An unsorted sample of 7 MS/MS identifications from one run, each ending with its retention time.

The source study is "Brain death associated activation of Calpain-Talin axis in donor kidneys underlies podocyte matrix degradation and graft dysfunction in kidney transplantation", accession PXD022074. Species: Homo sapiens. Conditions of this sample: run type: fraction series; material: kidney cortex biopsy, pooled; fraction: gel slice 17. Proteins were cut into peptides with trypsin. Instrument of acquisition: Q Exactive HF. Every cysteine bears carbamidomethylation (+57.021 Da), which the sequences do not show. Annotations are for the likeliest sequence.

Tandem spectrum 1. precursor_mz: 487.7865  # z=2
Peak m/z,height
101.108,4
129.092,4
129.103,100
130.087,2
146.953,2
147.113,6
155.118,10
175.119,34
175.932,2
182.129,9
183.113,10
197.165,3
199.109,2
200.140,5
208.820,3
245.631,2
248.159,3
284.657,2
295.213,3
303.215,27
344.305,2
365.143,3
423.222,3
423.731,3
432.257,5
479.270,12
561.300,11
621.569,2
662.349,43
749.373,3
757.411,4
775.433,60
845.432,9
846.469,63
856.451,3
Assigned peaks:
* 175.119 = y1 +R
* 303.215 = y2 +K
* 432.257 = y3 +E
* 561.300 = y4 +E
* 662.349 = y5 +T
* 775.433 = y6 +L
* 846.469 = y7 +A
* 200.140 = b2 +KA
* 182.129 = b2-H2O
* 183.113 = b2-NH3
* 295.213 = b3-H2O
* 101.108 = a1
* 479.270 = p-NH3²⁺
Best candidate: KALTEEKR
Certainty: 0.99
Retention time: 18.5 min

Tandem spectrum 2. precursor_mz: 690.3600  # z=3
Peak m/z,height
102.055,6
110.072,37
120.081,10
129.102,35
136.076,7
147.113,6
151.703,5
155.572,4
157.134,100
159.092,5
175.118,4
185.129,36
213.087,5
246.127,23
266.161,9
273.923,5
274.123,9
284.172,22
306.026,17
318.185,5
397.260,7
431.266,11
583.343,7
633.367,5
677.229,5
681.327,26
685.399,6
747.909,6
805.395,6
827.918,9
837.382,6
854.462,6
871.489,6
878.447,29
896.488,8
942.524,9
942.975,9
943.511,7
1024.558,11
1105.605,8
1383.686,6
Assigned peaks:
* 147.113 = y1 +K
* 284.172 = y2 +H
* 397.260 = y3 +L
* 583.343 = y4 +W
* 896.488 = y7 +AEI
* 1024.558 = y8 +Q
* 633.367 = y10²⁺ +LK
* 747.909 = y13²⁺ +GGD
* 827.918 = y14²⁺ +C
* 878.447 = y15²⁺ +T
* 942.975 = y16²⁺ +E
* 185.129 = b2 +AL
* 129.102 = y1-H2O
* 266.161 = y2-H2O
* 157.134 = a2
* 102.055 = imm E
* 110.072 = imm H
* 159.092 = imm W
Best candidate: ALETCGGDLKQAEIWLHK
Certainty: 0.90
Retention time: 47.8 min

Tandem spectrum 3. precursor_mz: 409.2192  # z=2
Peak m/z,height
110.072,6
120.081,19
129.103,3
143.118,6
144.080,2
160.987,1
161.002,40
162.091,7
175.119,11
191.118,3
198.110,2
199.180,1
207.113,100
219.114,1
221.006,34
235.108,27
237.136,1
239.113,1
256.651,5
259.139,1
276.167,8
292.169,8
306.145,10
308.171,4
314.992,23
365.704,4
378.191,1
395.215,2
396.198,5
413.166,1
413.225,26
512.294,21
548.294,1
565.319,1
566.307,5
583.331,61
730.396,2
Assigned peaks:
* 175.119 = y1 +R
* 276.167 = y2 +T
* 413.225 = y3 +H
* 512.294 = y4 +V
* 256.651 = y4²⁺
* 583.331 = y5 +A
* 292.169 = y5²⁺
* 730.396 = y6 +F
* 365.704 = y6²⁺
* 235.108 = b2 +SF
* 306.145 = b3 +A
* 259.139 = y2-NH3
* 395.215 = y3-H2O
* 396.198 = y3-NH3
* 565.319 = y5-H2O
* 566.307 = y5-NH3
* 207.113 = a2
* 191.118 = int. FA-CO
* 219.114 = int. FA
* 237.136 = int. VH
* 239.113 = int. HT
* 308.171 = int. AVH
* 110.072 = imm H
* 120.081 = imm F
Best candidate: SFAVHTR
Certainty: 0.99
Retention time: 23.8 min

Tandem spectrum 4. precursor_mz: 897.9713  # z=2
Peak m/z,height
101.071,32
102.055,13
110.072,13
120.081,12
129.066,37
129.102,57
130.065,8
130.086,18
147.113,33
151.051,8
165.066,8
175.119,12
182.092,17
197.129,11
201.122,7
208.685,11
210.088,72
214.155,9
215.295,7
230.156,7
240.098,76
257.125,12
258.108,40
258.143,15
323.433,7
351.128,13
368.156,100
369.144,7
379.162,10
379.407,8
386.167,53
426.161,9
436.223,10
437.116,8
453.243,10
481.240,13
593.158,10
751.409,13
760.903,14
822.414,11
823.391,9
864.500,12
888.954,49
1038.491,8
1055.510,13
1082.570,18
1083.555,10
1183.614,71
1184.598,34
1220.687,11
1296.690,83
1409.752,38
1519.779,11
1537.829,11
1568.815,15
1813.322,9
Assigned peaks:
* 147.113 = y1 +K
* 822.414 = y6
* 1082.570 = y8 +LF
* 1183.614 = y9 +T
* 1296.690 = y10 +L
* 1409.752 = y11 +I
* 1537.829 = y12 +Q
* 258.108 = b2 +EQ
* 386.167 = b3 +Q
* 1519.779 = b12
* 129.102 = y1-H2O
* 130.086 = y1-NH3
* 258.143 = y2-H2O
* 760.903 = y12-NH3²⁺
* 240.098 = b2-H2O
* 368.156 = b3-H2O
* 369.144 = b3-NH3
* 481.240 = b4-H2O
* 102.055 = a1
* 888.954 = p-H2O²⁺
* 257.125 = int. QQ
* 101.071 = imm Q
* 120.081 = imm F
Best candidate: EQQILTLFRENFEK
Certainty: 0.99
Retention time: 58.2 min

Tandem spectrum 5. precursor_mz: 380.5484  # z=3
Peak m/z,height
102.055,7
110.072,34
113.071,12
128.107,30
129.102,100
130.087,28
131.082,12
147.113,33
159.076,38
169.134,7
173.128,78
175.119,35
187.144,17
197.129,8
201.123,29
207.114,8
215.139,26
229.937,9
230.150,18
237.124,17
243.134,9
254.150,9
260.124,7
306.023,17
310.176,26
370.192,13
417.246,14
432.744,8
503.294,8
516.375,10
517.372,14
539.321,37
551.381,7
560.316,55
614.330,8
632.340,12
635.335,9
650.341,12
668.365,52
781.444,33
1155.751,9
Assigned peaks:
* 147.113 = y1 +K
* 310.176 = y2 +Y
* 539.321 = y4 +TK
* 668.365 = y5 +E
* 781.444 = y6 +L
* 201.123 = b2 +VT
* 129.102 = y1-H2O
* 130.087 = y1-NH3
* 432.744 = y7-H2O²⁺
* 173.128 = a2
* 230.150 = a3
* 260.124 = int. TGT
* 102.055 = imm E
Best candidate: VTGTLETKYK
Certainty: 0.99
Retention time: 25.7 min

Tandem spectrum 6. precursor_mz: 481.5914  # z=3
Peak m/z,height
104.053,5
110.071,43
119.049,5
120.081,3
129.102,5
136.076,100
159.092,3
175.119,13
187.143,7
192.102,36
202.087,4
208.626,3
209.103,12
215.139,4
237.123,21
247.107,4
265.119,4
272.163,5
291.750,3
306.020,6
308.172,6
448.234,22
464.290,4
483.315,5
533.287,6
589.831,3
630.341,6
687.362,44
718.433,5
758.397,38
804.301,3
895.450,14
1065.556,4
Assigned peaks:
* 175.119 = y1 +R
* 533.287 = y4 +MNL
* 630.341 = y5 +P
* 687.362 = y6 +G
* 758.397 = y7 +A
* 895.450 = y8 +H
* 448.234 = y8²⁺
* 1065.556 = y10 +GL
* 589.831 = y11²⁺ +L
* 265.119 = b2 +YT
* 247.107 = b2-H2O
* 237.123 = a2
* 187.143 = int. TL-CO
* 209.103 = int. HA
* 215.139 = int. TL
* 272.163 = int. TLG
* 308.172 = int. GLH
* 104.053 = imm M
* 110.071 = imm H
* 136.076 = imm Y
Best candidate: YTLGLHAGPMNLR
Certainty: 0.99
Retention time: 45.9 min

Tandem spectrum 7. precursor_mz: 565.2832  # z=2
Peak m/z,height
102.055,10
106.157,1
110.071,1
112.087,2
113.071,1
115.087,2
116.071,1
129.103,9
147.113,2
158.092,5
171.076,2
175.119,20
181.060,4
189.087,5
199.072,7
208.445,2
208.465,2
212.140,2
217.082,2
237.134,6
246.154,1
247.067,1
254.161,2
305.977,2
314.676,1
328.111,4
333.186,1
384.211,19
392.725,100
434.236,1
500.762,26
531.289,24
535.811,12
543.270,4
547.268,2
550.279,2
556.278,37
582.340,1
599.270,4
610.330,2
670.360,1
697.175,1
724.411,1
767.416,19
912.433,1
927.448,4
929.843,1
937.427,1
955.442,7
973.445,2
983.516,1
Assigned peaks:
* 175.119 = y1 +R
* 246.154 = y2 +A
* 333.186 = y3 +S
* 434.236 = y4 +T
* 531.289 = y5 +P
* 392.725 = y7²⁺ +PR
* 500.762 = y9²⁺ +SE
* 217.082 = b2 +ES
* 599.270 = b5 +EPR
* 955.442 = b9
* 158.092 = y1-NH3
* 670.360 = y6-NH3
* 767.416 = y7-NH3
* 384.211 = y7-NH3²⁺
* 199.072 = b2-H2O
* 328.111 = b3-H2O
* 937.427 = b9-H2O
* 102.055 = a1
* 189.087 = a2
* 927.448 = a9
* 556.278 = p-H2O²⁺
* 254.161 = int. PR
* 610.330 = int. PRPTSA
* 112.087 = imm R-NH3
Best candidate: ESEPRPTSAR
Certainty: 0.99
Retention time: 19.2 min